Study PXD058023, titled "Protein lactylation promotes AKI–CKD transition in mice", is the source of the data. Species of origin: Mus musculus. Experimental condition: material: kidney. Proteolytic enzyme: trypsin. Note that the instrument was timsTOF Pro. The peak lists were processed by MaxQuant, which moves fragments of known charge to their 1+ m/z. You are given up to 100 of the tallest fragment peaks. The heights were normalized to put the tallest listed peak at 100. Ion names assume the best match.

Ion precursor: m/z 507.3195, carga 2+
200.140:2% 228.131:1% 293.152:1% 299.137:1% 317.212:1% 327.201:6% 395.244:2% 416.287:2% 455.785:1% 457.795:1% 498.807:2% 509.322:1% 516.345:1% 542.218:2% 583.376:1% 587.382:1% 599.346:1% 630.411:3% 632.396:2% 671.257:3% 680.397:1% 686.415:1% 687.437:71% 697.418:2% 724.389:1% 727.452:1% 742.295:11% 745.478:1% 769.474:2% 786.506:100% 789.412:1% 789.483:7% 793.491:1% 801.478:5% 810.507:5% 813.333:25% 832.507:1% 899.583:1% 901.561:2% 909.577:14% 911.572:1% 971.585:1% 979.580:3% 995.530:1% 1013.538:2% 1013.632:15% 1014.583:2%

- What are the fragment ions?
  y3 +IGK	317.212
y4 +V	416.287
y5 +K[hydroxyisobutyryl]	630.411
y6 +G	687.437
y7 +V	786.506
y8 +L	899.583
b2 +NL	228.131
b3 +V	327.201
b6 +GK[hydroxyisobutyryl]V	697.418
b7 +I	810.507
y7-NH3	769.474
b6-NH3	680.397
b7-NH3	793.491
a2	200.140
prec-NH3++	498.807
prec	1013.632

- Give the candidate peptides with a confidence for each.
  NLVGK[hydroxyisobutyryl]VIGK (probable)

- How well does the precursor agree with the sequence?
  The calculated m/z equals 507.3213; accordingly, the error equals -3.6 ppm.

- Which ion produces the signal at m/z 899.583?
  m/z 899.583 is identified as y8, representing the last 8 residues (LVGKVIGK), charge 1+.

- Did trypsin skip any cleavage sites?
  It has none.

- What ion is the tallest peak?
  The ion y7 gives the peak at m/z 786.506; it corresponds to the last 7 residues (VGKVIGK), charge 1+.